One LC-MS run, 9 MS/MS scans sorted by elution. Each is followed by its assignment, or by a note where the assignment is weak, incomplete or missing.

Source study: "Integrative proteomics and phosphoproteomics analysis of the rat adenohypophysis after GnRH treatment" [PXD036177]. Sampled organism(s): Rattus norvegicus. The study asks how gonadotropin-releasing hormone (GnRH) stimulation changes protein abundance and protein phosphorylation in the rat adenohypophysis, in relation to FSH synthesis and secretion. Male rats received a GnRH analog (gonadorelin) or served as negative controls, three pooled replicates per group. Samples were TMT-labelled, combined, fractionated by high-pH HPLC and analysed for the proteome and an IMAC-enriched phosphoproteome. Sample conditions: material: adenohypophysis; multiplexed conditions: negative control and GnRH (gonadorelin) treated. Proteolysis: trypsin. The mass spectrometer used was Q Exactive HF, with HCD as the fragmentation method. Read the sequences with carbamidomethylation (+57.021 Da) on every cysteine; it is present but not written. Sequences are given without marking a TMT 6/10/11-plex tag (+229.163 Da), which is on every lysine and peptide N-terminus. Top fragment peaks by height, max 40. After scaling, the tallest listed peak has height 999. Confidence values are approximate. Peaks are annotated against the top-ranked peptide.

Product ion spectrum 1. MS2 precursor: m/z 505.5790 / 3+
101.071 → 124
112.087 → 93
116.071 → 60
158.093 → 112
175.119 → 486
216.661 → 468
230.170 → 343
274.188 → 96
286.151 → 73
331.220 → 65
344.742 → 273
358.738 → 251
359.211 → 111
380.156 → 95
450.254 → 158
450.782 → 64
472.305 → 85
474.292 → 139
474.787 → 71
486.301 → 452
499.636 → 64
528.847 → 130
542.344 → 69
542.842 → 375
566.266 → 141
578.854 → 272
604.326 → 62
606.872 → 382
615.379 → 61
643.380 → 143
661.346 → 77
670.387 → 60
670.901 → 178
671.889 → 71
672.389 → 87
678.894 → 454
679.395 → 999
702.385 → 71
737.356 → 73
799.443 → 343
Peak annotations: none made
Peptide matches: none found
Precursor neutral mass: 1513.715 Da

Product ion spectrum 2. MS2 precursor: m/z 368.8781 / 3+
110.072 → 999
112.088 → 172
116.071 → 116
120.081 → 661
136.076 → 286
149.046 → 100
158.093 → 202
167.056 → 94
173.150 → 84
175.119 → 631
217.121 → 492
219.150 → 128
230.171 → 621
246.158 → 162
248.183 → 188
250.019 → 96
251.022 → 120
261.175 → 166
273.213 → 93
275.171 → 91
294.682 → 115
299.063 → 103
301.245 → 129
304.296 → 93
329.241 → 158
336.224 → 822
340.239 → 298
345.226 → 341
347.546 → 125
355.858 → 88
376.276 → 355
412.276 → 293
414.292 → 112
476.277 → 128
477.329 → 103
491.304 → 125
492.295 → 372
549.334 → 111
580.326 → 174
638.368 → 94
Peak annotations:
m/z 110.072: imm. H
m/z 112.088: imm. R-NH3
m/z 120.081: imm. F
m/z 158.093: y1-NH3
m/z 175.119: y1
m/z 230.171: intact tag
m/z 246.158: y2
m/z 301.245: a1
m/z 329.241: b1
m/z 345.226: y3
m/z 347.546: p-CH4SO+++
m/z 412.276: b2-CH4SO
m/z 476.277: b2
m/z 492.295: y4
m/z 549.334: b3-CH4SO
Peptide matches:
  VM(ox)HFVAR [90%]
Calculated monoisotopic mass: 1103.6113 Da
Precursor mass error: +1.1 ppm
Backbone bonds with an ion: 6 of 6
Precursor neutral mass: 1103.612 Da

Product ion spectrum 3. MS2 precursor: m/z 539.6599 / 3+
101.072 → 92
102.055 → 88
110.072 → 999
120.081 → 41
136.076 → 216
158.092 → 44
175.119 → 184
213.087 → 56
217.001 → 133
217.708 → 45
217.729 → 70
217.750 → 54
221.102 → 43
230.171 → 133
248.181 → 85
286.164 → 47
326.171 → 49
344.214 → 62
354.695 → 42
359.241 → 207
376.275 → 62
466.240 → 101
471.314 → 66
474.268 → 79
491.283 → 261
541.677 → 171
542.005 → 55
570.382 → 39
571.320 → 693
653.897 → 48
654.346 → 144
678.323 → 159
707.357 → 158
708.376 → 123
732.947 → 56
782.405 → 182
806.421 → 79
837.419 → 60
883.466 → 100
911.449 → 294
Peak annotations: none made
Peptide matches: no reliable match
Precursor neutral mass: 1615.958 Da

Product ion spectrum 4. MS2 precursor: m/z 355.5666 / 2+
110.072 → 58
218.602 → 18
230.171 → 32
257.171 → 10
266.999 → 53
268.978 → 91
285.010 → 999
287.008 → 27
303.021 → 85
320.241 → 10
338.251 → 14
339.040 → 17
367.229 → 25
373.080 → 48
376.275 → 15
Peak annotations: none made
Peptide matches: no reliable match
Precursor neutral mass: 709.119 Da

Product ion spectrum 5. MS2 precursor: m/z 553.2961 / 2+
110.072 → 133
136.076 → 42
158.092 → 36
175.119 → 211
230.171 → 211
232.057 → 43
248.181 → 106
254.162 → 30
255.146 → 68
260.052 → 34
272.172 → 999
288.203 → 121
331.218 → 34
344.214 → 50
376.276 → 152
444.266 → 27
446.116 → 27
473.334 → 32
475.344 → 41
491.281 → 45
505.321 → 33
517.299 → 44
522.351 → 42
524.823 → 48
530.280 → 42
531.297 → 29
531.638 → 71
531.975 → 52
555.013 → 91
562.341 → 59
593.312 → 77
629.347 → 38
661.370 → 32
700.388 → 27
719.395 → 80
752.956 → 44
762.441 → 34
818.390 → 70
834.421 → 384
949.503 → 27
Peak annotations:
m/z 158.092: y1-NH3
m/z 175.119: y1
m/z 230.171: intact tag
m/z 254.162: y2-H2O
m/z 255.146: y2-NH3
m/z 272.172: y2
m/z 344.214: b1
m/z 491.281: b2
m/z 719.395: b4
m/z 834.421: b5
Peptide matches:
  NFLDDPR [80%]
Precursor neutral mass: 1104.578 Da

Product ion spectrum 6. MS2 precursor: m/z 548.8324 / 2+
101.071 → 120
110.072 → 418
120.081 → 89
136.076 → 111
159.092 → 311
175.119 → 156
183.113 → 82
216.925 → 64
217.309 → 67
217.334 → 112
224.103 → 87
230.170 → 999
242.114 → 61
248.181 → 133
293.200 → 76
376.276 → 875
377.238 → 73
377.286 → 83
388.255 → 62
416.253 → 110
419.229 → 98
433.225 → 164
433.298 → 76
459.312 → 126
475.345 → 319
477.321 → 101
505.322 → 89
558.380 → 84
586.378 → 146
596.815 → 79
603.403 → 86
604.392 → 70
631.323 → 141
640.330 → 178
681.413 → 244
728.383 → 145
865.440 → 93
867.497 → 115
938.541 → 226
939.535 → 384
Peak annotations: none made
Peptide matches: no peptide assigned
Precursor neutral mass: 1095.650 Da

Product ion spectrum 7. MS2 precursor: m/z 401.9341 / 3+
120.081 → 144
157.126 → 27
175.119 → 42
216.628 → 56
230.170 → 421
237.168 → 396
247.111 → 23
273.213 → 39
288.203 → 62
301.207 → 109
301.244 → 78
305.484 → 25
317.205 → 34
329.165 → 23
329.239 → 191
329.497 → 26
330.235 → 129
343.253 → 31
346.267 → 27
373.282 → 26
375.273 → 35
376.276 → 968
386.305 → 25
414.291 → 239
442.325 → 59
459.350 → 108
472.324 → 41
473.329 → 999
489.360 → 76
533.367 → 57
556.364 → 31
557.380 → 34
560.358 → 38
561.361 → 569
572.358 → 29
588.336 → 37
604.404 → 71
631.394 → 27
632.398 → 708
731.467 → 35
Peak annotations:
m/z 120.081: imm. F
m/z 230.170: intact tag
m/z 237.168: y2++
m/z 273.213: a1
m/z 301.207: b1
m/z 376.276: y1
m/z 414.291: b2
m/z 473.329: y2
m/z 533.367: a3
m/z 561.361: b3
m/z 604.404: a4
m/z 632.398: b4
m/z 731.467: b5
Peptide matches:
  ALFAVPK [85%]
Calculated monoisotopic mass: 1202.7793 Da
Precursor mass error: +1.0 ppm
Backbone bonds with an ion: 6 of 6
Precursor neutral mass: 1202.780 Da

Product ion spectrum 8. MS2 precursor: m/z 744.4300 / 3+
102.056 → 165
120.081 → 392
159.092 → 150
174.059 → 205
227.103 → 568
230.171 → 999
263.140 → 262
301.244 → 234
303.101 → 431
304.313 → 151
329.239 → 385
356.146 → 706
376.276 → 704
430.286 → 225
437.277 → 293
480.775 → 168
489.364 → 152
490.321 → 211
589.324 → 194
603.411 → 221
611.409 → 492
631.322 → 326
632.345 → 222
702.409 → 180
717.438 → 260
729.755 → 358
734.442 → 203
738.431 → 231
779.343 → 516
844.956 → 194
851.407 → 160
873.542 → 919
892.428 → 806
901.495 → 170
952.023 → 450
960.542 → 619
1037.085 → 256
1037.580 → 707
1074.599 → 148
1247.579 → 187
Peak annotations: none made
Peptide matches: not identified
Precursor neutral mass: 2230.268 Da

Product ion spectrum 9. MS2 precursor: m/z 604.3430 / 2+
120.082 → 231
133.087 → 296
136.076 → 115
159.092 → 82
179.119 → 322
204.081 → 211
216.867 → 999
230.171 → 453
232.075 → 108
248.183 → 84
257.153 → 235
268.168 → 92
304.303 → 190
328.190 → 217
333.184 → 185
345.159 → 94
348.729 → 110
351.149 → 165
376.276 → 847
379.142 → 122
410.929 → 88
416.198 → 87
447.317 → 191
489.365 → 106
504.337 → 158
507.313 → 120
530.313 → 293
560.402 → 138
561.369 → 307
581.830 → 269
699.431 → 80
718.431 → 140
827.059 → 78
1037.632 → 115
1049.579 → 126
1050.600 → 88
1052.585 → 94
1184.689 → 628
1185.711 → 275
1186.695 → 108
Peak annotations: none made
Peptide matches: unknown
Precursor neutral mass: 1206.671 Da